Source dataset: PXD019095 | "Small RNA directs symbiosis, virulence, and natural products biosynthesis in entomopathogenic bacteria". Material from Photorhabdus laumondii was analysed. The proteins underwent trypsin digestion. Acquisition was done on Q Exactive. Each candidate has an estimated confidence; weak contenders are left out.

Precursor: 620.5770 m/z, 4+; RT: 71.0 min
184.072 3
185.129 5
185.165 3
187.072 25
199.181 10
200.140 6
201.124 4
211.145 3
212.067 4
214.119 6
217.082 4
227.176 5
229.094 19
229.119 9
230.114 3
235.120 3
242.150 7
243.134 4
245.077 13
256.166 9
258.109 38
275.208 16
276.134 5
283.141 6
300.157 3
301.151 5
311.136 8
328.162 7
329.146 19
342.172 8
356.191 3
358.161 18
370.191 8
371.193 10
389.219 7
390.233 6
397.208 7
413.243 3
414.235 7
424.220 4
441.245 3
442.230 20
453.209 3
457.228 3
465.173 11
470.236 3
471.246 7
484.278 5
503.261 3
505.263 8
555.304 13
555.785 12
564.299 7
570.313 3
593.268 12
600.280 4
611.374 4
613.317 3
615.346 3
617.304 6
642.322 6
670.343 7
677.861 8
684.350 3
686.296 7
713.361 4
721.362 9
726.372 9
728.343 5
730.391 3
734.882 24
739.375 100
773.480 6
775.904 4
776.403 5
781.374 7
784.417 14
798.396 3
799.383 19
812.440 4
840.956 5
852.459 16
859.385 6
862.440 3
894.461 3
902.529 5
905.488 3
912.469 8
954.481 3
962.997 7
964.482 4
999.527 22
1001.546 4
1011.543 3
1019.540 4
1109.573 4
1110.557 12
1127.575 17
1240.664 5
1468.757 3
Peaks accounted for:
- y6, 739.375
- b3, 258.109
- b2, 187.072
- y12(2+), 734.882
- y8, 999.527
- b5, 442.230
- b8, 799.383
- internal NN, 229.094
- b4, 329.146
- internal LDE, 358.161
- y7, 852.459
- y2, 275.208
- y13(2+), 784.417
- internal DE, 245.077
- internal PHDDK, 593.268
- y9-NH3(2+), 555.785
- y9-NH3, 1110.557
- internal PHDD, 465.173
- internal LL-CO, 199.181
- internal DAAL, 371.193
- y6-H2O, 721.362
- internal AAL, 256.166
- internal LD, 229.119
- y12-NH3(2+), 726.372
- b9, 912.469
- internal NNI, 342.172
- y6(2+), 370.191
- y4, 505.263
- b4-H2O, 311.136
- y11(2+), 677.861
- a5, 414.235
- internal VNN, 328.162
- b7, 670.343
- y16(2+), 962.997
- internal LLDE, 471.246
- b8-H2O, 781.374
- internal IQ, 242.150
- y9(2+), 564.299
- internal IQF, 389.219
- y5, 642.322
- y3, 390.233
- internal VN, 214.119
- internal AL, 185.129
- internal QF, 276.134
- internal LL, 227.176
- y10, 1240.664
- y13-NH3(2+) 13C, 776.403
- a4, 301.151
- y14(2+), 840.956
- internal LD-CO, 201.124
- y13-NH3(2+), 775.904
- y9-H2O, 1109.573
- internal DE-CO, 217.082
- y17(2+), 1019.540
- internal EL, 243.134
- b5-H2O, 424.220
- y16-NH3(2+), 954.481
- internal NNIQ, 470.236
- b10, 1011.543
- internal IP, 211.145
- internal PH, 235.120
- internal DELV, 457.228
- y15(2+), 905.488
- internal NIQ, 356.191
- internal LVNN, 441.245
- y12, 1468.757
- internal NIQF, 503.261
- internal ALLD, 413.243
- a3, 230.114
- b9-H2O, 894.461
Candidate peptides:
  ADAALLDELVNNIQFIPHDDKK - 99%
Modifications: none; Theoretical neutral mass: 2478.2755 Da; Error: +1.4 ppm; Matched intensity: 82%; Backbone bonds with an ion: 19 of 21; Observed mass: 2478.279 Da